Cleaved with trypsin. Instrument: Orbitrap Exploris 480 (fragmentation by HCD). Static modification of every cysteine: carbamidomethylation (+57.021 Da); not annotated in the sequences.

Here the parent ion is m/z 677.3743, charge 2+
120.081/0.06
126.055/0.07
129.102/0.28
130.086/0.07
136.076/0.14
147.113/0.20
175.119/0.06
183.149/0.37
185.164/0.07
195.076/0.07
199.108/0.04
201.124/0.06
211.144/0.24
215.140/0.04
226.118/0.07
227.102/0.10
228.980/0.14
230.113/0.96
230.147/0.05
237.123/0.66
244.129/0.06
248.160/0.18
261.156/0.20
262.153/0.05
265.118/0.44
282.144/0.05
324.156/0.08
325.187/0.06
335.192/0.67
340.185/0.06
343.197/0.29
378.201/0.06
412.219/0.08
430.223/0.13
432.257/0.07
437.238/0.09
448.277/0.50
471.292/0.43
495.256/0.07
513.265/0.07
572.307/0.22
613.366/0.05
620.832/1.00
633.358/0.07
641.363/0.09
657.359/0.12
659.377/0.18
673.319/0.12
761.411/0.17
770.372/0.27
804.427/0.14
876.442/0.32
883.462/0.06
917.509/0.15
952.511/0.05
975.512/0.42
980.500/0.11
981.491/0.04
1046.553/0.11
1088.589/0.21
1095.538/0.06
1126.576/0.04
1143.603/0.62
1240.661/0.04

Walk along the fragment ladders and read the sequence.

For the precursor at m/z 677.3743 in charge state 2+, the neutral mass is 1352.734 Da.

Stepping through the y ions from the C-terminus, beginning from water plus a proton (19.018):
y1 147.113: +128.095 = K
y2 261.156: +114.043 = N
y4 471.292: +210.136 = possibly L/I + P (order not shown)
y(n) 657.359: +186.067 = possibly W, or A + D, or E + G (order not shown)
y(n) 804.427: +147.068 = F
y(n) 917.509: +113.082 = L/I
y(n) 1046.553: +129.044 = E
y(n) 1143.603: +97.050 = P
y(n) 1240.661: +97.058 = P
Step from the final y ion to the whole peptide (MH+): 113.08 = L/I

The b series goes from the N-terminus, and its starting value is a proton (1.007):
b2 211.144: +210.137 = possibly L/I + P (order not shown)
b4 437.238: +226.094 = possibly E + P (order not shown)
b(n) 883.462: +446.224 = an unassigned stretch
b(n) 980.500: +97.038 = P
End of the b ladder to MH+ - H2O: 355.23 = an unassigned stretch

The complement of y 261.156 lies 113.09 from b 980.500: L/I

Partial sequence: LPPELF[186.067 Da]PLNK. L = Leu or Ile.

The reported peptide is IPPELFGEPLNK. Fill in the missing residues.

186.067 Da is GE, whose residues add up to 186.064.
Whole peptide: calculated 1352.734 Da, measured 1352.734.

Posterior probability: 0.99
Fragment ions: y1 = 147.113; y2 = 261.156; y4 = 471.292; y6 = 657.359; y7 = 804.427; y8 = 917.509; y9 = 1046.553; y10 = 1143.603; y10++ = 572.307; y11 = 1240.661; y11++ = 620.832; b2 = 211.144; b4 = 437.238; b8 = 883.462; b9 = 980.500; y1-H2O = 129.102; y1-NH3 = 130.086; y2-NH3 = 244.129; y10-NH3 = 1126.576; a2 = 183.149; a9 = 952.511; internal PPE = 324.156; internal PLN = 325.187; internal PEL = 340.185; internal PELFGE = 673.319; F immonium = 120.081